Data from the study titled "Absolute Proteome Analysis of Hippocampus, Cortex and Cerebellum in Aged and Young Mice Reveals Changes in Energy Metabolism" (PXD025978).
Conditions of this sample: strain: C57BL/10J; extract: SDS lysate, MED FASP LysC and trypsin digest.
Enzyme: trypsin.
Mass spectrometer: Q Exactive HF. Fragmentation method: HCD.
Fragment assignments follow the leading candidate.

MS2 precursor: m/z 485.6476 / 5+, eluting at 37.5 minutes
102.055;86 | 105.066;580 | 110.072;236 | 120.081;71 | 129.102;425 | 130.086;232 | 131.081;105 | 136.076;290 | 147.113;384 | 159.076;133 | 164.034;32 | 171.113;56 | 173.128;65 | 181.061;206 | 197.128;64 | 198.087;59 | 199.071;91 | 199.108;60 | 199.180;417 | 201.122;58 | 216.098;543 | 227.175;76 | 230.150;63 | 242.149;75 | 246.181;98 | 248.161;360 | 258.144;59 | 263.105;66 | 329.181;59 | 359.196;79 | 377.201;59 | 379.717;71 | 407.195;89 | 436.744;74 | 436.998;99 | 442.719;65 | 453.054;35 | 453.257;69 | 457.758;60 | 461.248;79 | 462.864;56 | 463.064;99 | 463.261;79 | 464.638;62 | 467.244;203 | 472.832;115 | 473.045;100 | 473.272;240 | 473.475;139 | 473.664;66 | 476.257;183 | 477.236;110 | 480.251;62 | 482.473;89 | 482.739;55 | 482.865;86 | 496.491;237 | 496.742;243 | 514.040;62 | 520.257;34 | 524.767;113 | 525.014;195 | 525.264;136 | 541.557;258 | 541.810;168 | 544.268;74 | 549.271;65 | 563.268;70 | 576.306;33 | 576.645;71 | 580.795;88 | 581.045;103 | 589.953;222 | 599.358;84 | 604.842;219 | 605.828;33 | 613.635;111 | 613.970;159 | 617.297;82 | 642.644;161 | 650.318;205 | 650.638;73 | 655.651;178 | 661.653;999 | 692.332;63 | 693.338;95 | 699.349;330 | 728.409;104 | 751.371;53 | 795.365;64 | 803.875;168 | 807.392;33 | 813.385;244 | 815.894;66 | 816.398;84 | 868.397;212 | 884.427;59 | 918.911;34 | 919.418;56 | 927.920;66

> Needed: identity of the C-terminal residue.
Lysine [K].

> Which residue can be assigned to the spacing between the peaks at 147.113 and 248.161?
The residue mass of threonine (T) is 101.048, which matches the gap of 101.048.

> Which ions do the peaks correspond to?
imm E: 102.06
imm H: 110.07
imm F: 120.08
y(1)-H2O: 129.10
y(1)-NH3: 130.09
y(1): 147.11
b(2)-H2O: 198.09
b(2)-NH3: 199.07
b(2): 216.10
y(2)-H2O: 230.15
y(2): 248.16
internal-LGS: 258.14
b(3): 329.18
y(3)-H2O: 359.20
y(3): 377.20
y(13)+++: 544.27
y(5): 563.27
y(14)+++: 589.95
y(15)+++: 613.64
y(15)+++ isotope: 613.97
y(16)+++: 642.64
y(17)+++: 661.65
y(11)-NH3++: 693.34
y(18)+++: 699.35
y(12)++: 751.37
y(13)-NH3++: 807.39
y(13)++: 815.89
y(13)++ isotope: 816.40
y(14)++: 884.43

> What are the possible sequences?
SQLLGSAHEVQRFHRDADETK
Certainty: high, 99%

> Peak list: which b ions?
b2 and b3.

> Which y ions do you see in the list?
y1, y2, y3, y5, y12, y13, y14, y15, y16, y17 and y18.

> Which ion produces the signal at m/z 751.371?
m/z 751.371: y(12)++, the last 12 residues (VQRFHRDADETK), charge 2+.

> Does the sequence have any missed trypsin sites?
2, located after R12 and R15.